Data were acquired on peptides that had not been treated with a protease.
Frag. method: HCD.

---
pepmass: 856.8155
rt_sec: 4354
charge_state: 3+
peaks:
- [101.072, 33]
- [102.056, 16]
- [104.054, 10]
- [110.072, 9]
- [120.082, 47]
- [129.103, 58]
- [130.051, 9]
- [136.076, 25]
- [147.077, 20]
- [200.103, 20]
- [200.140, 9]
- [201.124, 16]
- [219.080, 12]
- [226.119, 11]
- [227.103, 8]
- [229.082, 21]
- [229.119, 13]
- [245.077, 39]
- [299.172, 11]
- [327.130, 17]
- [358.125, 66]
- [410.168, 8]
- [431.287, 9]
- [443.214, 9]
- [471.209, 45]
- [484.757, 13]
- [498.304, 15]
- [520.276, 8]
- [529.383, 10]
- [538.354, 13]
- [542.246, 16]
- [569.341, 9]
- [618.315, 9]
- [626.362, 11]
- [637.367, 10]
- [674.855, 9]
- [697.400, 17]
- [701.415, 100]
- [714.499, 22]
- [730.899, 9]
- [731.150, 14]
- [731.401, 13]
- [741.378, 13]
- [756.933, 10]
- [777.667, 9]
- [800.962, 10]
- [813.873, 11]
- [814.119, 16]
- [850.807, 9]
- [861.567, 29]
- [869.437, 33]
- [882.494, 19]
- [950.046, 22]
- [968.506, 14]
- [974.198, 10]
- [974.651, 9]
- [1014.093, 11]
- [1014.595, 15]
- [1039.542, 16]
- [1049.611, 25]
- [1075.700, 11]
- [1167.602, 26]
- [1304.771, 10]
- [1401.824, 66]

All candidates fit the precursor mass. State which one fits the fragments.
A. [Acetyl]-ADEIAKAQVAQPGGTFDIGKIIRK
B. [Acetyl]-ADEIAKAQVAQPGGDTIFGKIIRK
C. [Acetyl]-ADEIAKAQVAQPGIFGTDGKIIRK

Candidate B. Matched b and y ions stand at 20 for A, 25 for B and 20 for C.

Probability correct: 99%
Labelled peaks: immonium Q = 101.072, immonium E = 102.056, immonium F = 120.082, y(1)-H2O = 129.103, AQ internal = 200.103, y(3)-NH3++ = 200.140, QP internal = 226.119, b(2) = 229.082, DE internal = 245.077, AQV internal = 299.172, PGGD internal = 327.130, b(3) = 358.125, y(7)++ = 431.287, a(4) = 443.214, b(4) = 471.209, b(9)++ = 484.757, b(10)++ = 520.276, y(4) = 529.383, y(9)++ = 538.354, b(5) = 542.246, y(13)++ = 701.415, y(6) = 714.499, b(7) = 741.378, y(14)-NH3++ = 756.933, y(15)++ = 800.962, p-H2O+++ = 850.807, y(7) = 861.567, b(8) = 869.437, y(18)++ = 950.046, b(9) = 968.506, y(8) = 974.651, y(19)++ = 1014.093, y(19)++ iso1 = 1014.595, b(10) = 1039.542, y(20)++ = 1049.611, y(9) = 1075.700, b(11) = 1167.602, y(12) = 1304.771, y(13) = 1401.824